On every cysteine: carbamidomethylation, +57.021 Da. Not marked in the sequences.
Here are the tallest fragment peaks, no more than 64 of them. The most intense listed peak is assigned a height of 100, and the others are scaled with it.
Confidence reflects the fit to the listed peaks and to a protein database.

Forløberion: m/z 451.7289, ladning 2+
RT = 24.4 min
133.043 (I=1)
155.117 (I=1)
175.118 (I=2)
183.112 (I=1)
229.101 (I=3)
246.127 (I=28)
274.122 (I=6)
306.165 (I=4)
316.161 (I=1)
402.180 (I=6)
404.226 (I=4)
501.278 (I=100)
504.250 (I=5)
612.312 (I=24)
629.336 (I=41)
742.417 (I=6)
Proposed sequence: CLQPATGR
Estimated confidence: 99%
Modifications: only the fixed ones; Formula: C36H63N13O12S; Calculated monoisotopic mass: 901.4440 Da; Precursor error: -0.8 ppm; Intensity explained: 96%; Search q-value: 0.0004; Specificity: one end was not made by the enzyme; Residues the ladder does not order: A5-G7
Explained peaks:
m/z 133.043: a1
m/z 175.118: y1
m/z 246.127: a2
m/z 274.122: b2
m/z 306.165: y6-H2O^2
m/z 316.161: y3-NH3
m/z 402.180: b3
m/z 404.226: y4
m/z 501.278: y5
m/z 612.312: y6-NH3
m/z 629.336: y6
m/z 742.417: y7

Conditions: Species sampled: Homo sapiens. Experimental condition: clinical group: ovarian cancer metastasis; extract: ECM enrichment, urea solubilization, trypsin digest. Digestion of the proteins employed trypsin. Instrument: Q Exactive.